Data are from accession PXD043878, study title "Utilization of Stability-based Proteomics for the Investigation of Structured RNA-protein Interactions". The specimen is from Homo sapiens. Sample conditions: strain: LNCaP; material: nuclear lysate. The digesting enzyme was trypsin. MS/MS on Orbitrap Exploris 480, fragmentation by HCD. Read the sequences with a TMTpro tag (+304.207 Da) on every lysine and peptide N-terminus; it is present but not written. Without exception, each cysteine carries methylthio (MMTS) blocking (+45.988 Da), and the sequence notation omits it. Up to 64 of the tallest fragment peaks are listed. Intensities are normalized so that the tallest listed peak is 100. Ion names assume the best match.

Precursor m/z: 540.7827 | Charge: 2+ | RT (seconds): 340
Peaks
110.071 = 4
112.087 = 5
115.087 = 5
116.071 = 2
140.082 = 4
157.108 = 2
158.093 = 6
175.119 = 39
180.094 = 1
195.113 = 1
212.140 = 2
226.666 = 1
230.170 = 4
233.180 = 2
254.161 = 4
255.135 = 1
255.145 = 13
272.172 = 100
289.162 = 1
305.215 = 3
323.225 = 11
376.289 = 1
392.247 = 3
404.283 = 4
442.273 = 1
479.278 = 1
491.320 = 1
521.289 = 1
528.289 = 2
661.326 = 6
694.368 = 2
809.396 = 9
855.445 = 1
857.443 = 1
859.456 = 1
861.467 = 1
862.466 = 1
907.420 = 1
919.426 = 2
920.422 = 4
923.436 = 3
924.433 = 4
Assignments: y2 (272.17); y1 (175.12); y2-17 (255.15); b5 (809.40); y1-17 (158.09); R-17 immonium (112.09); y2-18 (254.16); whole tag (305.22); b1 (392.25); b4 (694.37); y1-18 (157.11); b2 (479.28)
First choice: SSTNDPR (prob. 98%)
Molecular formula: C37[13C]7H74N12[15N]2O17; Mass error: -2.2 ppm; Bond coverage: 5 of 6; Protein: Nucleus accumbens-associated protein 1 (NACC1, Q96RE7); Protein's organism: Homo sapiens; Observed mass: 1079.551 Da; Residues whose order the peaks leave open: T3-N4